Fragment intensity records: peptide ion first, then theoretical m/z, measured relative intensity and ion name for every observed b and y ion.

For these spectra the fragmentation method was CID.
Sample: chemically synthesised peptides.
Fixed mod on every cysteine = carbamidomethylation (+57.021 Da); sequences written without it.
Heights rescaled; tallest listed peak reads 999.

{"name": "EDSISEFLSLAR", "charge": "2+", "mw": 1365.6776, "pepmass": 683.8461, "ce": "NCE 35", "peaks": [
  {"mz": 922.499, "intensity": 999, "label": "y8"},
  {"mz": 446.272, "intensity": 749, "label": "y4"},
  {"mz": 706.425, "intensity": 519, "label": "y6"},
  {"mz": 559.356, "intensity": 340, "label": "y5"},
  {"mz": 835.467, "intensity": 270, "label": "y7"},
  {"mz": 359.240, "intensity": 170, "label": "y3"},
  {"mz": 921.420, "intensity": 130, "label": "b8"},
  {"mz": 1122.615, "intensity": 120, "label": "y10"},
  {"mz": 246.156, "intensity": 110, "label": "y2"},
  {"mz": 661.268, "intensity": 100, "label": "b6"},
  {"mz": 1035.583, "intensity": 80, "label": "y9"},
  {"mz": 808.336, "intensity": 60, "label": "b7"},
  {"mz": 332.109, "intensity": 50, "label": "b3"},
  {"mz": 445.193, "intensity": 50, "label": "b4"},
  {"mz": 1008.452, "intensity": 50, "label": "b9"},
  {"mz": 1121.536, "intensity": 40, "label": "b10"},
  {"mz": 1192.573, "intensity": 40, "label": "b11"},
  {"mz": 518.295, "intensity": 30, "label": "y9^2"},
  {"mz": 532.225, "intensity": 30, "label": "b5"},
  {"mz": 561.811, "intensity": 30, "label": "y10^2"},
  {"mz": 245.077, "intensity": 20, "label": "b2"}
]}

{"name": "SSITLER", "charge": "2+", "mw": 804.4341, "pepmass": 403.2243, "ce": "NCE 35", "peaks": [
  {"mz": 518.293, "intensity": 999, "label": "y4"},
  {"mz": 631.377, "intensity": 619, "label": "y5"},
  {"mz": 417.246, "intensity": 280, "label": "y3"},
  {"mz": 175.119, "intensity": 260, "label": "y1"},
  {"mz": 389.203, "intensity": 150, "label": "b4"},
  {"mz": 304.162, "intensity": 140, "label": "y2"},
  {"mz": 288.155, "intensity": 100, "label": "b3"},
  {"mz": 502.287, "intensity": 40, "label": "b5"},
  {"mz": 718.409, "intensity": 20, "label": "y6"},
  {"mz": 359.708, "intensity": 10, "label": "y6^2"}
]}

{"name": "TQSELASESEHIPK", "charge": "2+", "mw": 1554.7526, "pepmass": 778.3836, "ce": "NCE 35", "peaks": [
  {"mz": 1312.602, "intensity": 999, "label": "b12"},
  {"mz": 926.458, "intensity": 480, "label": "y8"},
  {"mz": 997.495, "intensity": 480, "label": "y9"},
  {"mz": 663.830, "intensity": 320, "label": "y12^2"},
  {"mz": 1326.654, "intensity": 280, "label": "y12"},
  {"mz": 1110.579, "intensity": 260, "label": "y10"},
  {"mz": 710.383, "intensity": 210, "label": "y6"},
  {"mz": 244.166, "intensity": 190, "label": "y2"},
  {"mz": 1199.517, "intensity": 190, "label": "b11"},
  {"mz": 839.426, "intensity": 120, "label": "y7"},
  {"mz": 1239.622, "intensity": 100, "label": "y11"},
  {"mz": 1409.654, "intensity": 80, "label": "b13"},
  {"mz": 494.309, "intensity": 70, "label": "y4"},
  {"mz": 357.250, "intensity": 60, "label": "y3"},
  {"mz": 623.351, "intensity": 60, "label": "y5"},
  {"mz": 446.188, "intensity": 50, "label": "b4"},
  {"mz": 559.272, "intensity": 50, "label": "b5"},
  {"mz": 630.309, "intensity": 50, "label": "b6"},
  {"mz": 727.860, "intensity": 50, "label": "y13^2"},
  {"mz": 317.146, "intensity": 40, "label": "b3"},
  {"mz": 600.262, "intensity": 40, "label": "b11^2"},
  {"mz": 620.314, "intensity": 40, "label": "y11^2"},
  {"mz": 656.804, "intensity": 40, "label": "b12^2"},
  {"mz": 230.114, "intensity": 30, "label": "b2"},
  {"mz": 555.793, "intensity": 30, "label": "y10^2"},
  {"mz": 846.384, "intensity": 30, "label": "b8"},
  {"mz": 499.251, "intensity": 20, "label": "y9^2"},
  {"mz": 705.331, "intensity": 20, "label": "b13^2"},
  {"mz": 717.341, "intensity": 20, "label": "b7"},
  {"mz": 420.217, "intensity": 10, "label": "y7^2"},
  {"mz": 463.733, "intensity": 10, "label": "y8^2"}
]}

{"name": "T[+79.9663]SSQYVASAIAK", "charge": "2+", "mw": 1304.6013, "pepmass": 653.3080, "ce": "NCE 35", "peaks": [
  {"mz": 560.340, "intensity": 999, "label": "y6"},
  {"mz": 822.472, "intensity": 509, "label": "y8"},
  {"mz": 489.303, "intensity": 330, "label": "y5"},
  {"mz": 950.531, "intensity": 260, "label": "y9"},
  {"mz": 659.409, "intensity": 200, "label": "y7"},
  {"mz": 746.276, "intensity": 190, "label": "b6"},
  {"mz": 1088.466, "intensity": 160, "label": "b10"},
  {"mz": 402.271, "intensity": 130, "label": "y4"},
  {"mz": 218.150, "intensity": 110, "label": "y2"},
  {"mz": 1037.563, "intensity": 110, "label": "y10"},
  {"mz": 519.285, "intensity": 100, "label": "y10^2"},
  {"mz": 331.234, "intensity": 90, "label": "y3"},
  {"mz": 269.053, "intensity": 80, "label": "b2"},
  {"mz": 475.769, "intensity": 70, "label": "y9^2"},
  {"mz": 484.144, "intensity": 60, "label": "b4"},
  {"mz": 817.313, "intensity": 60, "label": "b7"},
  {"mz": 975.382, "intensity": 50, "label": "b9"},
  {"mz": 1159.503, "intensity": 50, "label": "b11"},
  {"mz": 356.085, "intensity": 30, "label": "b3"},
  {"mz": 562.801, "intensity": 30, "label": "y11^2"},
  {"mz": 904.345, "intensity": 20, "label": "b8"},
  {"mz": 411.740, "intensity": 10, "label": "y8^2"}
]}

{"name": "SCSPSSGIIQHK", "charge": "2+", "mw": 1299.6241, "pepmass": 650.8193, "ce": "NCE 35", "peaks": [
  {"mz": 966.537, "intensity": 999, "label": "y9"},
  {"mz": 527.288, "intensity": 739, "label": "y10^2"},
  {"mz": 1053.569, "intensity": 480, "label": "y10"},
  {"mz": 483.772, "intensity": 470, "label": "y9^2"},
  {"mz": 525.314, "intensity": 230, "label": "y4"},
  {"mz": 695.420, "intensity": 150, "label": "y6"},
  {"mz": 335.102, "intensity": 130, "label": "b3"},
  {"mz": 519.187, "intensity": 130, "label": "b5"},
  {"mz": 782.452, "intensity": 130, "label": "y7"},
  {"mz": 248.070, "intensity": 120, "label": "b2"},
  {"mz": 869.484, "intensity": 100, "label": "y8"},
  {"mz": 607.303, "intensity": 90, "label": "y11^2"},
  {"mz": 889.408, "intensity": 80, "label": "b9"},
  {"mz": 1154.526, "intensity": 80, "label": "b11"},
  {"mz": 284.172, "intensity": 70, "label": "y2"},
  {"mz": 412.230, "intensity": 70, "label": "y3"},
  {"mz": 776.324, "intensity": 70, "label": "b8"},
  {"mz": 1017.467, "intensity": 70, "label": "b10"},
  {"mz": 638.398, "intensity": 50, "label": "y5"},
  {"mz": 435.246, "intensity": 40, "label": "y8^2"},
  {"mz": 606.219, "intensity": 30, "label": "b6"},
  {"mz": 577.767, "intensity": 10, "label": "b11^2"}
]}

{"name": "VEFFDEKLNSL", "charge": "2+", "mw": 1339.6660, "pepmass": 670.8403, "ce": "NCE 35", "peaks": [
  {"mz": 1112.562, "intensity": 999, "label": "y9"},
  {"mz": 556.785, "intensity": 719, "label": "y9^2"},
  {"mz": 818.425, "intensity": 569, "label": "y7"},
  {"mz": 965.494, "intensity": 529, "label": "y8"},
  {"mz": 229.118, "intensity": 400, "label": "b2"},
  {"mz": 1122.547, "intensity": 340, "label": "b9"},
  {"mz": 605.293, "intensity": 310, "label": "b10^2"},
  {"mz": 376.187, "intensity": 290, "label": "b3"},
  {"mz": 703.398, "intensity": 240, "label": "y6"},
  {"mz": 1008.504, "intensity": 230, "label": "b8"},
  {"mz": 574.356, "intensity": 210, "label": "y5"},
  {"mz": 638.282, "intensity": 180, "label": "b5"},
  {"mz": 767.325, "intensity": 170, "label": "b6"},
  {"mz": 523.255, "intensity": 140, "label": "b4"},
  {"mz": 895.420, "intensity": 110, "label": "b7"},
  {"mz": 219.134, "intensity": 100, "label": "y2"},
  {"mz": 621.306, "intensity": 90, "label": "y10^2"},
  {"mz": 561.777, "intensity": 70, "label": "b9^2"},
  {"mz": 333.177, "intensity": 60, "label": "y3"},
  {"mz": 446.261, "intensity": 40, "label": "y4"},
  {"mz": 1209.579, "intensity": 30, "label": "b10"},
  {"mz": 1241.605, "intensity": 20, "label": "y10"},
  {"mz": 483.251, "intensity": 10, "label": "y8^2"},
  {"mz": 504.755, "intensity": 10, "label": "b8^2"}
]}

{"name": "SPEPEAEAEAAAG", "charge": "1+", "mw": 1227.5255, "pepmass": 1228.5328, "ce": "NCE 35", "peaks": [
  {"mz": 1153.501, "intensity": 999, "label": "b12"},
  {"mz": 1082.464, "intensity": 759, "label": "b11"},
  {"mz": 1011.427, "intensity": 360, "label": "b10"},
  {"mz": 940.389, "intensity": 210, "label": "b9"},
  {"mz": 915.405, "intensity": 110, "label": "y10"},
  {"mz": 811.347, "intensity": 90, "label": "b8"},
  {"mz": 740.310, "intensity": 70, "label": "b7"},
  {"mz": 611.267, "intensity": 30, "label": "b6"},
  {"mz": 540.230, "intensity": 20, "label": "b5"},
  {"mz": 1044.448, "intensity": 20, "label": "y11"}
]}

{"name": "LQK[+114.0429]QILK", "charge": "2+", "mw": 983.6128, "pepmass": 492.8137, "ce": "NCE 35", "peaks": [
  {"mz": 743.477, "intensity": 999, "label": "y5"},
  {"mz": 484.288, "intensity": 340, "label": "b3"},
  {"mz": 436.272, "intensity": 290, "label": "y6^2"},
  {"mz": 838.515, "intensity": 270, "label": "b6"},
  {"mz": 242.150, "intensity": 250, "label": "b2"},
  {"mz": 725.430, "intensity": 130, "label": "b5"},
  {"mz": 260.197, "intensity": 120, "label": "y2"},
  {"mz": 501.340, "intensity": 100, "label": "y4"},
  {"mz": 373.281, "intensity": 80, "label": "y3"},
  {"mz": 147.113, "intensity": 60, "label": "y1"},
  {"mz": 871.536, "intensity": 50, "label": "y6"},
  {"mz": 612.346, "intensity": 40, "label": "b4"},
  {"mz": 372.242, "intensity": 30, "label": "y5^2"},
  {"mz": 363.219, "intensity": 20, "label": "b5^2"},
  {"mz": 419.761, "intensity": 10, "label": "b6^2"}
]}